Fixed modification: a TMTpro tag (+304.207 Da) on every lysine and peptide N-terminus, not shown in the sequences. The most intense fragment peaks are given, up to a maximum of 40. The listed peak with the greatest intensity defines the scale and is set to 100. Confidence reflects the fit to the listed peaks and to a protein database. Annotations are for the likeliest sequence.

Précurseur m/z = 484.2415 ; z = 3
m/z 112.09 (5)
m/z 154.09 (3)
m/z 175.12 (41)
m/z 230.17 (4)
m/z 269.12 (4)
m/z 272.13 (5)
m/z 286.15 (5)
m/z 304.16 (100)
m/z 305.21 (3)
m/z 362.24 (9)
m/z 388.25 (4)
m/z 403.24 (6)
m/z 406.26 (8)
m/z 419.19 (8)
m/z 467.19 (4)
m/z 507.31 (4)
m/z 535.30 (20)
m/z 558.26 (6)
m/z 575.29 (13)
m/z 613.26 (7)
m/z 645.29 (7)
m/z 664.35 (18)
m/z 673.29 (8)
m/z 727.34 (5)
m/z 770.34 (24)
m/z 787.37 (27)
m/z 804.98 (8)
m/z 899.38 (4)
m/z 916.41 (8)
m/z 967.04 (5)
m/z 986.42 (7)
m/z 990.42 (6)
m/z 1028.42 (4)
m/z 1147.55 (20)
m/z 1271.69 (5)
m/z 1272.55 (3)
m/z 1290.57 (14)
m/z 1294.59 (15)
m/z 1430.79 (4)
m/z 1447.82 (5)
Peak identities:
y2	304.16
y1	175.12
y6	787.37
y6-NH3	770.34
b2	535.30
b7	1147.55
b3	664.35
y4	575.29
y7	916.41
y5-NH3	673.29
b1	406.26
y3	419.19
internal PDRDE	613.26
y4-NH3	558.26
internal DR	272.13
y2-H2O	286.15
immonium R-NH3	112.09
y8-NH3	1028.42
a2	507.31
y7-NH3	899.38
cleaved tag	305.21
Assignment: TEEPDRDER
Assignment confidence: high, 99%
PTMs: only the fixed ones
Molecular formula: C52[13C]7H96N16[15N]2O24
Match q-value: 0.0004
Protein: Luc7-like protein 3 (Luc7l3, Q5SUF2)
Measured neutral mass: 1449.703 Da

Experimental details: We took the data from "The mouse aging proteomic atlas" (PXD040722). The sample derives from Mus musculus. Sample conditions: strain: C57BL/6J; genotype: wild type; mixed in run: ages 6, 15, 24 and 30 months. Digestion was done with trypsin. Spectra were acquired on Orbitrap Fusion Lumos.